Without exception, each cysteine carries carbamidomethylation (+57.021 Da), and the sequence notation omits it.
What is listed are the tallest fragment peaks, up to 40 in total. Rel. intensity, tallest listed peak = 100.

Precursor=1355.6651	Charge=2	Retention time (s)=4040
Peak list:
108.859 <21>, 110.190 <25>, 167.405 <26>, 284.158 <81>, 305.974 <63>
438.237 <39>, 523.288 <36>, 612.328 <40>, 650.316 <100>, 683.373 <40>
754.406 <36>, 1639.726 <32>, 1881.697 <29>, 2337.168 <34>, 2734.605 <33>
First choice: (+42.01)-LGALSGAAALGFASYGAHGAQFPDAYGK
Estimated confidence: 40%
Ion assignments:
* 284.158 = b3
* 438.237 = y4
* 523.288 = b6-H2O
* 612.328 = b7
* 650.316 = y6
* 683.373 = b8
* 754.406 = b9
* 1639.726 = y16

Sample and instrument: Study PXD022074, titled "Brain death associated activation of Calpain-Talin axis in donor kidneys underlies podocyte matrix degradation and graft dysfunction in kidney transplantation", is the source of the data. The sample was obtained from Homo sapiens. Experimental condition: run type: fraction series; material: kidney cortex biopsy, pooled; fraction: gel slice 23. The enzyme used for digestion was trypsin. Acquisition was done on Q Exactive HF.